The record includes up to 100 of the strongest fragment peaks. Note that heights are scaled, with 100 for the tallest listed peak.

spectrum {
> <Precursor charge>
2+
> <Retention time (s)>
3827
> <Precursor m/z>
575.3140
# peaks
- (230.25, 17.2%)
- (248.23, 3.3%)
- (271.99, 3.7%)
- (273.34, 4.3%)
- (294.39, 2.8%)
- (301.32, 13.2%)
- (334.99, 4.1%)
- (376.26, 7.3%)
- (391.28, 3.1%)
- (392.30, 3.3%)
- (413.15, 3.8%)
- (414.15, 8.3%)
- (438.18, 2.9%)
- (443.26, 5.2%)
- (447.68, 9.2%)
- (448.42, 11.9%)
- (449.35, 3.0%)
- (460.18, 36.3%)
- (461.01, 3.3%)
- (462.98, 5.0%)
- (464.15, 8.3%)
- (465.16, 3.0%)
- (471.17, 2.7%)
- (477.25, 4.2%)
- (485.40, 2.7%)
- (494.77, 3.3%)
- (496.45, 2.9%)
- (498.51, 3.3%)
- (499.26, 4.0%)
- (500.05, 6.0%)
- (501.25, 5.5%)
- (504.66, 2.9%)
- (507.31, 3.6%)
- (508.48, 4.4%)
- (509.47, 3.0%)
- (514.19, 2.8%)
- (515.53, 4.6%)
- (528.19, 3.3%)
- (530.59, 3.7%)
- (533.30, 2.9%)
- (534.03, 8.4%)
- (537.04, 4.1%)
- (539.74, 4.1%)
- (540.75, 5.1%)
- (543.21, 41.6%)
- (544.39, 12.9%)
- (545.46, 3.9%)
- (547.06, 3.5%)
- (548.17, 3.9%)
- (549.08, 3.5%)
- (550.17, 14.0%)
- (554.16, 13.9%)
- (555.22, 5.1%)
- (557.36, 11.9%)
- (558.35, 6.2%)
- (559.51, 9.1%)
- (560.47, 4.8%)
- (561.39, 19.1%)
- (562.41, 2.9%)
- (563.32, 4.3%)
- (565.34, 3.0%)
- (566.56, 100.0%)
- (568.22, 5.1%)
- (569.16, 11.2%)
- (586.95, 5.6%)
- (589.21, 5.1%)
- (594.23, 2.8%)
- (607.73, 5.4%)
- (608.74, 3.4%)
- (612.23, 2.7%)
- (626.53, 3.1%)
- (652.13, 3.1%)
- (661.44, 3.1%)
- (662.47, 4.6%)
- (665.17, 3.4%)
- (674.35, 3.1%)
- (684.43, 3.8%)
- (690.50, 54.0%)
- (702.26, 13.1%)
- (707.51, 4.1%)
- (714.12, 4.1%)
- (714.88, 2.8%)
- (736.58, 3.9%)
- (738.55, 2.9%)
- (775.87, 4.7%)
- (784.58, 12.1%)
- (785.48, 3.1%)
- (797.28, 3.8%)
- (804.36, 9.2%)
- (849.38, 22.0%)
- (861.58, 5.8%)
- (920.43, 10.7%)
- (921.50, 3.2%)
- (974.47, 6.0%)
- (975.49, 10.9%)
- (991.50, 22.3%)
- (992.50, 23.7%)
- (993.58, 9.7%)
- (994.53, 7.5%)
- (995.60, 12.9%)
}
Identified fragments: 460.18 y4 | 589.21 y5 | 702.26 y6 | 849.38 y7 | 301.32 b1 | 448.42 b2 | 561.39 b3 | 690.50 b4 | 804.36 b5 | 861.58 b6 | 975.49 b7 | 543.21 b3-H2O | 533.30 a3 | 566.56 parent-H2O^2+ | 449.35 b2 M+1 | 461.01 y4 M+1 | 544.39 b3-H2O M+1 | 562.41 b3 M+1
Likeliest peptide: [TMT6plex]-AFLENGNR, 0.99
Modified residues: a TMT 6/10/11-plex tag on the N-terminus
Theoretical neutral mass: 1148.6141 Da
Mass error: -0.6 ppm
Explained intensity: 44%
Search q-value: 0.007
Observed mass: 1148.613 Da
Order not shown by the fragments: none

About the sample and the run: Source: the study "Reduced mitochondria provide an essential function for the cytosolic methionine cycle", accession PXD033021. The specimen is from Paratrimastix pyriformis. Sample details: material: cells; tmt channels: differential centrifugation subcellular fractions (LOPIT). Proteins were proteolysed with trypsin. Run on Orbitrap Fusion, fragmented with CID. Fragment m/z values are accurate only to about 0.5.